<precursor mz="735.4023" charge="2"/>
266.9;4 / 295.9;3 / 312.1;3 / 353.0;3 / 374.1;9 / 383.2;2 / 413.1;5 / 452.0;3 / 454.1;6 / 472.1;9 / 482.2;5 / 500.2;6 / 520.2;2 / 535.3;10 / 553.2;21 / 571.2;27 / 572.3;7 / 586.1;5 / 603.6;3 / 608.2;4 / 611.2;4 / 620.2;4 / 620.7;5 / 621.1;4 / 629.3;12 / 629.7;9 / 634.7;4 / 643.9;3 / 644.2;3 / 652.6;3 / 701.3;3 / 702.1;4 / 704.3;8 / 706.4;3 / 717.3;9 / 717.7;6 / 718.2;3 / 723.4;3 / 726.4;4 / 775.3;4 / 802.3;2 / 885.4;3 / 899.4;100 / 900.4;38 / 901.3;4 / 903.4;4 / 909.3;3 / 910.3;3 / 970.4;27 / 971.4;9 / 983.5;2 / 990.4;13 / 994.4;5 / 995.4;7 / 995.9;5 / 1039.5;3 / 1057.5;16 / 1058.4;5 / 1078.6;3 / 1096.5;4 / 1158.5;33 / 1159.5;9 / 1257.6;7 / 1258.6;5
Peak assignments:
y8: 899.4
y8 13C: 900.4
y11: 1158.5
y9: 970.4
b6: 571.2
b6-H2O: 553.2
y10: 1057.5
y12 2+: 629.3
y9 13C: 971.4
a5: 472.1
y11 13C: 1159.5
y3: 374.1
y12: 1257.6
b6 13C: 572.3
b5: 500.2
y10 13C: 1058.4
b5-H2O: 482.2
b4: 413.1
y5: 586.1
y12 13C: 1258.6
b11: 1096.5
p-H2O 2+: 726.4
b3: 312.1
y6: 701.3
y10-H2O: 1039.5
b11-H2O: 1078.6
b10: 983.5
y7: 802.3
Candidates, best first:
#1 VLVTSAPTDVIHAF (very strong)
Mods: none; Formula: C68H108N16O20; Calculated monoisotopic mass: 1468.7926 Da; Explained intensity: 70%; Bonds covered: 10 of 13; Specificity: one end was not made by the enzyme; Order not shown by the fragments: V1-L2, H12-F14

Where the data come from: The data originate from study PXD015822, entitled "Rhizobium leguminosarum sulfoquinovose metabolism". The sample under study is from Rhizobium cf. leguminosarum. Sample conditions: material: whole cell lysate; treatment: sulfoquinovose. The proteins underwent trypsin digestion. Which instrument and fragmentation? LTQ Orbitrap Elite and CID. Fragment m/z values are accurate only to about 0.5.